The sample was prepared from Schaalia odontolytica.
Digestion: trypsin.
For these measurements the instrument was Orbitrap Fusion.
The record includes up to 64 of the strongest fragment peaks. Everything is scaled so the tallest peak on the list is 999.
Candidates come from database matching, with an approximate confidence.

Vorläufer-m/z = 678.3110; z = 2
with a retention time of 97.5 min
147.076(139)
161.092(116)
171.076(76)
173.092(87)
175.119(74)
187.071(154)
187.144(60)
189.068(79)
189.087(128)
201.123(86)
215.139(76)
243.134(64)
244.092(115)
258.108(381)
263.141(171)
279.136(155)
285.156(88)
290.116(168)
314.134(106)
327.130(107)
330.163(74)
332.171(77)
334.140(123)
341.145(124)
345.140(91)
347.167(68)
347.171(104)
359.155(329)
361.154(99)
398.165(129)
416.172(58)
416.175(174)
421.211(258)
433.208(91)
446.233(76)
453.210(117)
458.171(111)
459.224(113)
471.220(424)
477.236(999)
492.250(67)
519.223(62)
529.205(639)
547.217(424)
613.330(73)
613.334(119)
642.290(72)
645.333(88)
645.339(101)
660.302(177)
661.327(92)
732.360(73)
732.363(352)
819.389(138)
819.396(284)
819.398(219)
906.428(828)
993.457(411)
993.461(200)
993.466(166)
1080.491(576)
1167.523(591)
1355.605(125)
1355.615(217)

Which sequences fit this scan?
TSSSSSSSAQVGDR
Conf.: 90%

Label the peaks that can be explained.
161.092 = a2; 171.076 = b2-H2O; 175.119 = y1; 189.087 = b2; 258.108 = b3-H2O; 285.156 = int(QVG); 345.140 = b4-H2O; 347.167 = y3; 446.233 = y4; 645.333 = y6; 732.363 = y7; 819.396 = y8; 906.428 = y9; 993.461 = y10; 1080.491 = y11; 1167.523 = y12; 1355.605 = precursor

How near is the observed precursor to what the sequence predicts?
The theoretical m/z is 678.3053, which gives an error of +8.4 ppm.

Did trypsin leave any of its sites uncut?
It has none.

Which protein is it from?
Amino acid ABC transporter substrate-binding protein (APY09_03255, A0A0V8RZA4), residues 36 to 49 (other genes whose proteins hold it: 2).